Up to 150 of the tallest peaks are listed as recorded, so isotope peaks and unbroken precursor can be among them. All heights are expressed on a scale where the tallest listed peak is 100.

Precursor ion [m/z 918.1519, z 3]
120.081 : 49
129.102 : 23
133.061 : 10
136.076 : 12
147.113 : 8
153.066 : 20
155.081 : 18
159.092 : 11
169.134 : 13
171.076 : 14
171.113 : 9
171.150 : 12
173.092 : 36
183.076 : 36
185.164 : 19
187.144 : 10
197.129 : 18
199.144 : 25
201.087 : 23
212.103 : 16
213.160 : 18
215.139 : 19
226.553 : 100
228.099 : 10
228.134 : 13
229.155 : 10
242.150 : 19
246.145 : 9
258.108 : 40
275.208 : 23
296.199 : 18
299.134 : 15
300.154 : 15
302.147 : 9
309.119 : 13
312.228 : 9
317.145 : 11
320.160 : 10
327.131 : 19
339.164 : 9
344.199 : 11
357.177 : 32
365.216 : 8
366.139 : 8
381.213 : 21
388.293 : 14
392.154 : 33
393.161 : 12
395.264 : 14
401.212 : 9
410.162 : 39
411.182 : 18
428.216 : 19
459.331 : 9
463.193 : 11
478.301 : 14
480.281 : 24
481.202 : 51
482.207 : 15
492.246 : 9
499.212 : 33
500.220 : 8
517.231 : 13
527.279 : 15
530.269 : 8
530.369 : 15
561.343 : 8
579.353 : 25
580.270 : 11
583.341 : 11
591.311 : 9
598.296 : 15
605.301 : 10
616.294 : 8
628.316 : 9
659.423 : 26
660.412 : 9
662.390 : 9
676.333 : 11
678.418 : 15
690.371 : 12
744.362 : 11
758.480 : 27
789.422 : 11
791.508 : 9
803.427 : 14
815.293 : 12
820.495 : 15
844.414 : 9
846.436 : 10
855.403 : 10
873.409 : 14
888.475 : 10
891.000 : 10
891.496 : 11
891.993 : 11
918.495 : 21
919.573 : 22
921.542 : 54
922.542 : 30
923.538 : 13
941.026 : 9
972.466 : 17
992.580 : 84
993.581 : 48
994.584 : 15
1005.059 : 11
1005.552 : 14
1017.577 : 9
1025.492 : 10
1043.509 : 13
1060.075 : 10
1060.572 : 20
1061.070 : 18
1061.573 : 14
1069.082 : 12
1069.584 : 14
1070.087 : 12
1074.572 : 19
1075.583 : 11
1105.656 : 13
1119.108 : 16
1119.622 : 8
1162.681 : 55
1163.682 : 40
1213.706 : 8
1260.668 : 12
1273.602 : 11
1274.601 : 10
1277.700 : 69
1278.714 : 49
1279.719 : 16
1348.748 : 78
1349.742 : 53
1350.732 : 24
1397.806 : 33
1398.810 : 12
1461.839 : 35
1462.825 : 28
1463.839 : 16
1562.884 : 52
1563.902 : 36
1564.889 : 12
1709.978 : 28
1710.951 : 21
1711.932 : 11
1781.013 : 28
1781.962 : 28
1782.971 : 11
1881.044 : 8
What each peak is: immonium F 120.081, y1-H2O 129.102, immonium Y 136.076, y1 147.113, internal AV 171.113, a2 173.092, b2-H2O 183.076, internal TL-CO 187.144, internal TL-H2O 197.129, b2 201.087, internal TL 215.139, internal VQ 228.134, internal GIA 242.150, b3 258.108, y2 275.208, internal EVA 300.154, internal AGST 317.145, internal AFT 320.160, b4-H2O 327.131, internal VQE 357.177, y3 388.293, internal AVQE 428.216, y4 459.331, b6-H2O 499.212, b6-H2O M+1 500.220, b6 517.231, y5 530.369, b7 616.294, b8 744.362, y7 758.480, b9 873.409, y17 2+ 891.000, y17 2+ M+1 891.496, y17 2+ M+2 891.993, y8 921.542, y8 M+1 922.542, y8 M+2 923.538, b10 972.466, y9 992.580, y9 M+1 993.581, y9 M+2 994.584, y19 2+ 1005.059, y19 2+ M+1 1005.552, b11-H2O 1025.492, b11 1043.509, y20-H2O 2+ 1060.075, y20-NH3 2+ 1060.572, y20-NH3 2+ M+1 1061.070, y20-NH3 2+ M+2 1061.573, y20 2+ 1069.082, y20 2+ M+1 1069.584, y20 2+ M+2 1070.087, y10 1105.656, y11 1162.681, y11 M+1 1163.682, y12-NH3 1260.668, b13-H2O 1273.602, b13-H2O M+1 1274.601, y12 1277.700, y12 M+1 1278.714, y12 M+2 1279.719, y13 1348.748, y13 M+1 1349.742, y14 1461.839, y15 1562.884, y16 1709.978, y17 1781.013
Candidates, best first:
#1 EAGSTAVQEVAFTLADGIAYVEAAIKK (0.99)
Modifications: none; Mass error: +0.3 ppm; Intensity explained: 54%; Bonds covered: 22 of 26; From protein: Methylmalonyl-CoA mutase (CBS1_07760, A0ABX5QT30); Precursor neutral mass: 2751.434 Da

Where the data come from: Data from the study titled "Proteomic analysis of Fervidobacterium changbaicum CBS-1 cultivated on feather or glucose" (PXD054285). Organism(s): Fervidobacterium changbaicum. Experimental condition: strain: CBS-1; genome: CP026721. Protein cleavage by trypsin. What were the spectra measured on? Orbitrap Exploris 480.